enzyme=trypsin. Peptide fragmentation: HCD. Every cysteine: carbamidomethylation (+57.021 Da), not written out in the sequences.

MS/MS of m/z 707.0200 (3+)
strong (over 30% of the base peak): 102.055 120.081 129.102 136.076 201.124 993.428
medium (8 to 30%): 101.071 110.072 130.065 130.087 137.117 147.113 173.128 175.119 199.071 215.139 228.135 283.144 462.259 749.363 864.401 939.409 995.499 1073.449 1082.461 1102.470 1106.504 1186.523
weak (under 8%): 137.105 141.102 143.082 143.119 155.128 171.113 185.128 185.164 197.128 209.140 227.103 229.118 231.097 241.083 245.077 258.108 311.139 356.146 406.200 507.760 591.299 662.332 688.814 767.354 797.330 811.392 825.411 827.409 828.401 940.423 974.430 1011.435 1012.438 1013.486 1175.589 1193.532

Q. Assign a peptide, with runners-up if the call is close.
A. LKTEPEEVSIEDSAQ(deam)SDLK
Reliability: secure
Close rivals: nothing close

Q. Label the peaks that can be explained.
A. [(102.055, "E immonium"), (129.102, "y1-H2O"), (130.087, "y1-NH3"), (147.113, "y1"), (356.146, "internal-EPE"), (462.259, "y4"), (591.299, "y5"), (662.332, "y6"), (749.363, "y7"), (767.354, "y14-NH3++"), (827.409, "b7"), (864.401, "y8"), (939.409, "y17++"), (993.428, "y9"), (995.499, "b9-H2O"), (1106.504, "y10"), (1193.532, "y11")]

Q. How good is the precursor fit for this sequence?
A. Compared with the calculated m/z (707.0145), the error amounts to +7.8 ppm.